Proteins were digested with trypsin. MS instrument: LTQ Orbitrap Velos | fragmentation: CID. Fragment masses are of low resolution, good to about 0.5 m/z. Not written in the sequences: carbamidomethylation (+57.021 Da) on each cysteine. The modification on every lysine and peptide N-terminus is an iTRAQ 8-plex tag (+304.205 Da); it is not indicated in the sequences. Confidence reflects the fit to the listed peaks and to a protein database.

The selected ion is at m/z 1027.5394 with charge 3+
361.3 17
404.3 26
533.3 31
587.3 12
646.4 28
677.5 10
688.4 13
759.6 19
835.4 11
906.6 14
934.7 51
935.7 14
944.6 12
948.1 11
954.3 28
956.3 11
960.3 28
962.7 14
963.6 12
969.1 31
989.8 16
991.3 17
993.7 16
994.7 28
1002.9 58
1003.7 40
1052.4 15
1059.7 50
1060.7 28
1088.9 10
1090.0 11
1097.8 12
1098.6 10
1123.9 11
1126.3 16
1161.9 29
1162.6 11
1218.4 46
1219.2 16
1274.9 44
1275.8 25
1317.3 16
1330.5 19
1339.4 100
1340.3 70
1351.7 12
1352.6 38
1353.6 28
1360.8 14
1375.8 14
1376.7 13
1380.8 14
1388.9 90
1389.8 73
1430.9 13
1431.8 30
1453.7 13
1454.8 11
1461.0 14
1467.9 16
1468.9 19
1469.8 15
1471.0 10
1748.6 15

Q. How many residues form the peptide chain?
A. 25 residues.

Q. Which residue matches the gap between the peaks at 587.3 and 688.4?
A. For a gap of 101.1, the match is threonine (T), with residue mass 101.0.

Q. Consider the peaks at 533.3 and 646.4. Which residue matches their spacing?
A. Here the gap is 113.1, a match for leucine or isoleucine (L/I) with its residue mass of 113.1.

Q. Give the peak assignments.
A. {"361.3": "y3", "587.3": "y5", "688.4": "y6", "835.4": "y7", "906.6": "y8", "1352.6": "y12", "1453.7": "y13", "1126.3": "y20++", "1161.9": "y21++", "1218.4": "y22++", "1274.9": "y23++", "1339.4": "y24++", "404.3": "b1", "533.3": "b2", "646.4": "b3", "759.6": "b4", "944.6": "b6", "1059.7": "b7", "1123.9": "b18++", "1360.8": "b22++", "1060.7": "b7 M+1", "1353.6": "y12 M+1", "1454.8": "y13 M+1"}

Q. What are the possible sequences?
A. VEIIANDQGNRITPSYVAFTPEGER
Estimated confidence: 99%
Next best: none